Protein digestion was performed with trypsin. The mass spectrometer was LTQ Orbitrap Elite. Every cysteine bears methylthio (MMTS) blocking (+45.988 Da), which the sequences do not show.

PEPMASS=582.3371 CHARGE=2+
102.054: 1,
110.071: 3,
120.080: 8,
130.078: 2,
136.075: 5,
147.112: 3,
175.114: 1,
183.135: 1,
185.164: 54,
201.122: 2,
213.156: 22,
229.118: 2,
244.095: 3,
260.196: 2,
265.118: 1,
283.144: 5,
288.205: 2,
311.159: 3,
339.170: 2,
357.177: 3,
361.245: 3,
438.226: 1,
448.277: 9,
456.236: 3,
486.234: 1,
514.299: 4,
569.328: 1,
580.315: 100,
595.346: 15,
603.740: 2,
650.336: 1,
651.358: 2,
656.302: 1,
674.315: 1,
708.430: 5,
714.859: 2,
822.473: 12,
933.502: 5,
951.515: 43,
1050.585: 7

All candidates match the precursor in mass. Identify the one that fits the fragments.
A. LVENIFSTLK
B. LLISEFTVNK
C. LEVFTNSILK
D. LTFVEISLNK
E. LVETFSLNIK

It is A, LVENIFSTLK.

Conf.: very high, 99%
Annotation:
| m/z | ion |
|---|---|
| 102.05 | immonium E |
| 120.08 | immonium F |
| 147.11 | y1 |
| 185.16 | a2 |
| 201.12 | int VE-CO |
| 229.12 | int VE |
| 244.10 | int EN |
| 260.20 | y2 |
| 357.18 | int ENI |
| 361.25 | y3 |
| 448.28 | y4 |
| 569.33 | b5 |
| 595.35 | y5 |
| 708.43 | y6 |
| 822.47 | y7 |
| 933.50 | y8-H2O |
| 951.52 | y8 |
| 1050.59 | y9 |